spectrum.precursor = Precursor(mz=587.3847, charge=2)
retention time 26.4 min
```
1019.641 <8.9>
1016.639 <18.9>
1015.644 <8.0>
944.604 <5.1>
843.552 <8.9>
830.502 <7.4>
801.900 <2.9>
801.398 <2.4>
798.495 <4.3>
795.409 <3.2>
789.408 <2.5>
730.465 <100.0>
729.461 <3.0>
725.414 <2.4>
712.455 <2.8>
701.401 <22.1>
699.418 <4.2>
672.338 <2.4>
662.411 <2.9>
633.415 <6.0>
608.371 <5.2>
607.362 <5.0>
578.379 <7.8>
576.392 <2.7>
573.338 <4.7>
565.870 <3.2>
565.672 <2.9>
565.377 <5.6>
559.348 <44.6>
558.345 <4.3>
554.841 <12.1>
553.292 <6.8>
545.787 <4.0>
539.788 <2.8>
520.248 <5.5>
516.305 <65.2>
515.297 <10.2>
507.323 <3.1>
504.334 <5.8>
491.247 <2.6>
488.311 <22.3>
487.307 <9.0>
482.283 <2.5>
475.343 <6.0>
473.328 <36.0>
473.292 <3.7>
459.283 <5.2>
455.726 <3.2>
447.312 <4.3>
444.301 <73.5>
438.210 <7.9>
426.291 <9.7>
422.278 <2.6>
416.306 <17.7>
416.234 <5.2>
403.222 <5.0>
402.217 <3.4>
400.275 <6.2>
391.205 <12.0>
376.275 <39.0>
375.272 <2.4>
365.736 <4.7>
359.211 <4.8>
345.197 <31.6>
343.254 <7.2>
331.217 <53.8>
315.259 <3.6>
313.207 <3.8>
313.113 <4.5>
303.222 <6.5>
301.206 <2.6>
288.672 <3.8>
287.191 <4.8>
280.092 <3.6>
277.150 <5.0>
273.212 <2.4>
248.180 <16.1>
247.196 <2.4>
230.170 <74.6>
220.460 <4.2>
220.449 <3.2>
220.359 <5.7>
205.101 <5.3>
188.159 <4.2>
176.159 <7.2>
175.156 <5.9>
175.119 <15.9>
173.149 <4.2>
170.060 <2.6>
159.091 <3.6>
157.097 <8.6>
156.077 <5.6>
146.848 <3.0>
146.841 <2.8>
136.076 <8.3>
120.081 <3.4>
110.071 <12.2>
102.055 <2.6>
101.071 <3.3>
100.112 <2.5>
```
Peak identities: 230.170 (intact tag), 303.222 (a1), 331.217 (b1), 365.736 (y5(2+)), 376.275 (y1), 416.306 (a2), 422.278 (y6(2+)), 426.291 (b2-H2O), 444.301 (b2), 475.343 (y2), 576.392 (y3), 578.379 (parent-H2O(2+)), 633.415 (y4), 699.418 (b5), 712.455 (y5-H2O), 730.465 (y5), 798.495 (b6), 843.552 (y6)
Candidate sequences: {"[TMT6plex]-TIPGTVK[TMT6plex]": 0.99}
Mods: a TMT 6/10/11-plex tag on the N-terminus and a TMT 6/10/11-plex tag on K7
Molecular formula: C48[13C]8H98N10[15N]2O14
Theoretical neutral mass: 1172.7535 Da
Precursor mass error: +1.2 ppm
Intensity explained: 40%
Cleavages seen: 6 of 6
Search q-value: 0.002
Observed mass: 1172.755 Da
Cleavage: one end was not made by the enzyme
Residues whose order the peaks leave open: none

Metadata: This one is from Oceanidesulfovibrio marinus. Recorded for this sample: run type: fraction series; strain: CS1; material: cells. The protease used was trypsin. Setup: Q Exactive Plus, HCD.